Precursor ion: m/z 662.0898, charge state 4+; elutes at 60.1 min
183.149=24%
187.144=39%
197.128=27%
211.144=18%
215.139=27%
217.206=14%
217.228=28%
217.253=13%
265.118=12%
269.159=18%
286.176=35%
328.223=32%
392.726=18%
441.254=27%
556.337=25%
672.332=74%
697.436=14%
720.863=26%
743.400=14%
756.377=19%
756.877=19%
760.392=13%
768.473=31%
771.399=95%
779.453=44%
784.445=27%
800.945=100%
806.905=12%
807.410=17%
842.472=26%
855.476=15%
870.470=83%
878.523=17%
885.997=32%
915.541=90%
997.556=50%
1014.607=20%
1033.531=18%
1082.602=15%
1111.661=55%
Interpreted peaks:
269.16 → y2 +IH
779.45 → y7
878.52 → y8 +V
1082.60 → y10 +GF
720.86 → y13++ +DEN
756.38 → y14++ +A
806.91 → y15++ +T
672.33 → b6
771.40 → b7 +V
870.47 → b8 +V
1033.53 → b9 +Y
743.40 → a7
842.47 → a8
756.88 → y14++ isotope
807.41 → y15++ isotope
ID: DGRTIEVVYTADENGFVPRGTVIH, probability 90%
Modifications: none
Precursor error: +2.1 ppm
Matched intensity: 39%
Backbone bonds with an ion: 10 of 23
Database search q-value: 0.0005
Organism: Hermetia illucens
Stretches of unproven order: D1-E6, D12-N14, G15-F16, P18-V22, I23-H24

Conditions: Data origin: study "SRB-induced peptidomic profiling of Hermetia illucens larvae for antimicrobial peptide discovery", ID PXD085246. This one is from Hermetia illucens. The study looks for antimicrobial peptides that black soldier fly larvae make when challenged with the sulfate-reducing bacterium Desulfovibrio vulgaris. Fifth-instar larvae injected with D. vulgaris were compared with untreated control larvae by peptidomics, and upregulated peptides were screened as antimicrobial candidates. Protease: none. Data were collected with HCD fragmentation on Q Exactive HF-X.